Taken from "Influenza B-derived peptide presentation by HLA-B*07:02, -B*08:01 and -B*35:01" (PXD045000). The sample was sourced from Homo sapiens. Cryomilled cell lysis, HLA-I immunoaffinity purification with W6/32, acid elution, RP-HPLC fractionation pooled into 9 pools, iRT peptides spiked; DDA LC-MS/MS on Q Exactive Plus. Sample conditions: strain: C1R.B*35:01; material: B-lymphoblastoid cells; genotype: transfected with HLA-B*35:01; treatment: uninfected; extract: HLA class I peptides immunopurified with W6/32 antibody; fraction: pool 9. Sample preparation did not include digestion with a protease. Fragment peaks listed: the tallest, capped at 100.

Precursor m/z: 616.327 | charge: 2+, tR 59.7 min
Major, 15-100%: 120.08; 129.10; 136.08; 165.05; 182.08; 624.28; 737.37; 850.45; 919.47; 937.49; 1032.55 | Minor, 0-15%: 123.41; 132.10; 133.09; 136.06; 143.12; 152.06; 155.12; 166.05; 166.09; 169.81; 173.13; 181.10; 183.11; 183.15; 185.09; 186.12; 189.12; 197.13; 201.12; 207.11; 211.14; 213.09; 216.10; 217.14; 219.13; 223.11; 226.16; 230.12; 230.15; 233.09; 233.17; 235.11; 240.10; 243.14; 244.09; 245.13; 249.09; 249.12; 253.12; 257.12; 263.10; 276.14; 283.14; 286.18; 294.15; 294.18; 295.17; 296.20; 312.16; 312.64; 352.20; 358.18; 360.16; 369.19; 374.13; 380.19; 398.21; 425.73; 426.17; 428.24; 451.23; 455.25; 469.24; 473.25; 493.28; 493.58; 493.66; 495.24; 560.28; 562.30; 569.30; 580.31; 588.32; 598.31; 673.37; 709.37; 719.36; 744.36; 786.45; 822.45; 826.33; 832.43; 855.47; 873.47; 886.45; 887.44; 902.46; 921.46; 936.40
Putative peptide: M[Oxidation]PIHELLSLY
Estimated confidence: very strong, 99%
Other candidates: none
Formula: C57H90N12O16S
Calculated monoisotopic mass: 1230.6318 Da
Share of listed intensity explained: 57%
Backbone bonds with an ion: 7 of 9
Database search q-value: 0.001
Source protein: Mesoderm induction early response protein 1 (MIER1, Q8N108)
Protein positions: 64-73
Species: Homo sapiens
Order taken from the database: M1-I3
Peak annotations: 136.08 Imm-Y, 173.13 int LS-CO, 181.10 b2-CH4SO, 182.08 y1, 183.11 int LS-H2O, 183.15 int PI-CO, 201.12 int LS, 211.14 int PI, 243.14 int EL, 294.18 b3-CH4SO, 295.17 y2, 312.64 b5++, 358.18 b3, 369.19 b6++, 425.73 b7++, 469.24 b8++, 493.28 int IHEL, 495.24 b4, 560.28 b5-CH4SO, 624.28 b5, 709.37 a6, 719.36 b6-H2O, 737.37 b6, 786.45 b7-CH4SO, 822.45 a7, 850.45 b7, 919.47 b8-H2O, 937.49 b8, 1032.55 b9-H2O